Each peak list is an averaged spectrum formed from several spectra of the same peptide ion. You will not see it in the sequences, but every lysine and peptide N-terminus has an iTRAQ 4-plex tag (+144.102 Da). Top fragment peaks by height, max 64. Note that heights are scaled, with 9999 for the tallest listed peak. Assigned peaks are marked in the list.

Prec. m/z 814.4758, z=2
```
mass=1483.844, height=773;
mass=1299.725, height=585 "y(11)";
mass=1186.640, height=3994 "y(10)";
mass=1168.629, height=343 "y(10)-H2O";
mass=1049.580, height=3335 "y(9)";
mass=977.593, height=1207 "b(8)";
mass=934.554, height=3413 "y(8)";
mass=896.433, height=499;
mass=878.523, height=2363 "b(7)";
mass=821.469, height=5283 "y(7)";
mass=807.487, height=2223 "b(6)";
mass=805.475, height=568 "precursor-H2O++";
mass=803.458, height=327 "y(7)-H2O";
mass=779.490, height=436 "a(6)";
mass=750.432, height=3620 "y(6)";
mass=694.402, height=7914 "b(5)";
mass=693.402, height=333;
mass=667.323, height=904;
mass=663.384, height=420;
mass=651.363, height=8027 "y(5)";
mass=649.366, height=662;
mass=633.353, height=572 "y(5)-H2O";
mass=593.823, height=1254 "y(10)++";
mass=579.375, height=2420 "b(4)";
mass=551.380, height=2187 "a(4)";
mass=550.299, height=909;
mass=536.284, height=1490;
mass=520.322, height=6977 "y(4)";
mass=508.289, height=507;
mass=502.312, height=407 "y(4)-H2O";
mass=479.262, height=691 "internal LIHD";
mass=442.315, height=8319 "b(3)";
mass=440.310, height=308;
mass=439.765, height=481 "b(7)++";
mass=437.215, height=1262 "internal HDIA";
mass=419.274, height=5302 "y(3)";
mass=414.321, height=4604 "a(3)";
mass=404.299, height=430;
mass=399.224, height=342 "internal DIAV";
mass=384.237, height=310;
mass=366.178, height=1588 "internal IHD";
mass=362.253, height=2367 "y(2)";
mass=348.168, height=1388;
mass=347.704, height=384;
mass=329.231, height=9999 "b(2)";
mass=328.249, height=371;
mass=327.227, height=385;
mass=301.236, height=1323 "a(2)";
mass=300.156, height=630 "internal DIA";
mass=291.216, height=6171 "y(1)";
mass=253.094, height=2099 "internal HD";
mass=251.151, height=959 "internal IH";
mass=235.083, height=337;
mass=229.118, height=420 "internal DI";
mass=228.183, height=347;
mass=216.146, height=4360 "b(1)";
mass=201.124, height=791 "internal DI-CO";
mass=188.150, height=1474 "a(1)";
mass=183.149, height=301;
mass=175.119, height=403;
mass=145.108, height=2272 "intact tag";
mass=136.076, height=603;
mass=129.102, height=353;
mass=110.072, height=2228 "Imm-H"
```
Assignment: ALIHDIAVMTGAK
P(correct): 99%
Modifications: only the fixed ones
Theoretical neutral mass: 1626.9371 Da
Intensity explained: 90%
Backbone bonds with an ion: 12 of 12

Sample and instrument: Organism of origin: Plasmodium falciparum. Fragmentation used: HCD.